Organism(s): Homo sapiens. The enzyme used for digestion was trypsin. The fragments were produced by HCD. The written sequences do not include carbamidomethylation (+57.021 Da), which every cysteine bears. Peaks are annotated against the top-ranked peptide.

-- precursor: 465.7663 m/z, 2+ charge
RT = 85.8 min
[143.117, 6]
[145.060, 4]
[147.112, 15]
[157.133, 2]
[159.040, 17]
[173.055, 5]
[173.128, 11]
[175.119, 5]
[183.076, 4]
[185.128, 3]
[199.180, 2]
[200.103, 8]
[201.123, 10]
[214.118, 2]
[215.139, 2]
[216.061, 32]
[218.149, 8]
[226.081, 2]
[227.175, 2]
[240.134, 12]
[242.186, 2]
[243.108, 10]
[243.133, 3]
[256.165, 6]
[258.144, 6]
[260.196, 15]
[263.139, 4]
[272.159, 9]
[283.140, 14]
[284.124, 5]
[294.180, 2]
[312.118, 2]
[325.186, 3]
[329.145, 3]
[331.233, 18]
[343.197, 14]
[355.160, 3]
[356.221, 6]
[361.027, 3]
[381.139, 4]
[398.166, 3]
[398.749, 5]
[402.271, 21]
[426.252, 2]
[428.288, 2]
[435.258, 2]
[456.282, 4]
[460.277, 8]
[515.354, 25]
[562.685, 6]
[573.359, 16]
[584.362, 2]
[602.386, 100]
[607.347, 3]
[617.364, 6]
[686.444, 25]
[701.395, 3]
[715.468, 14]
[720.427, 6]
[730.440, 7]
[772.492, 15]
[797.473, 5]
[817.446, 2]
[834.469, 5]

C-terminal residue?
The residue is lysine (K).

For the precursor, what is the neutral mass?
It is 929.518 Da, since (m/z − 1.00728) × 2 gives that value.

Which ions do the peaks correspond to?
y1 at 147.11, LA-CO internal at 157.13, b1 at 159.04, LS-CO internal at 173.13, LA internal at 185.13, LS internal at 201.12, b2 at 216.06, GLS-H2O internal at 240.13, y2-H2O at 242.19, LAA internal at 256.17, GLS internal at 258.14, y2 at 260.20, SLA internal at 272.16, b3-NH3 at 312.12, b3 at 329.15, y3 at 331.23, SLAA internal at 343.20, b4-H2O at 398.17, y4 at 402.27, y5 at 515.35, y6 at 602.39, y7 at 715.47, y8 at 772.49

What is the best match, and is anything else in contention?
(+43.01)-N(+0.98)GLSLAALK (secure)